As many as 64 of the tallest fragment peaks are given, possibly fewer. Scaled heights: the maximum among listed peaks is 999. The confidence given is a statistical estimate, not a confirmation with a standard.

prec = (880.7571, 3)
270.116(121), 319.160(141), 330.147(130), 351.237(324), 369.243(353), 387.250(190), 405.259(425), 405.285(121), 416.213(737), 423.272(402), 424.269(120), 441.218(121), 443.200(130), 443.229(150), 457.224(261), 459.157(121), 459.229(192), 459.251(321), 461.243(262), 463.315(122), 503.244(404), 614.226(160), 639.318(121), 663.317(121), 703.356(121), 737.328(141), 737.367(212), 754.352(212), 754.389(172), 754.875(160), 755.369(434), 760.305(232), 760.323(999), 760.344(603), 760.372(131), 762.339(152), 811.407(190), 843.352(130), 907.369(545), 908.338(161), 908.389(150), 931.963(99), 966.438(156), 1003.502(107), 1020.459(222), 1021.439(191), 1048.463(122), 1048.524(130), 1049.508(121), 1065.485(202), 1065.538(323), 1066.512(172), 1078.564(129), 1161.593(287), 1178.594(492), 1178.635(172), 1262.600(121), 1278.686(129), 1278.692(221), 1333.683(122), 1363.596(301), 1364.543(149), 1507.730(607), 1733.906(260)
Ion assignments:
319.160,y3
416.213,y4
503.244,y5
614.226,PC(+57.02)SPGD internal
760.323,y7
907.369,y8
966.438,b10
1020.459,y9
1048.524,y19-H2O(2+)
1065.538,b11
1161.593,b12-NH3
1178.594,b12
1363.596,y12
1507.730,b15
1733.906,b17
Likeliest peptide: TSGPSPLNPDVIVDDLLM(+15.99)PC(+57.02)SPGDK
Match probability: 90%
Other possibilities: none
PTMs: oxidation on M18 and carbamidomethylation on C20
Calculated monoisotopic mass: 2639.2459 Da
Neutral mass: 2639.249 Da
Residues the ladder does not order: T1-D10, P19-C20, G23-K25

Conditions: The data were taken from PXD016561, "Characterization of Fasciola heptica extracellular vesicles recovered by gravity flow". Source organism: Fasciola hepatica. The study characterises the protein cargo of extracellular vesicles released in vitro by adult Fasciola hepatica and isolated by a gravity flow dialysis method, comparing it with vesicles from differential centrifugation, and tests their immunomodulatory effects on murine dendritic cells. The deposited data are a shotgun proteomics identification of the gravity-flow vesicles. Recorded for this sample: material: extracellular vesicles from excretory-secretory products; time: adult stage, 5 h culture; extract: gravity flow dialysis isolation. For digestion, trypsin was used.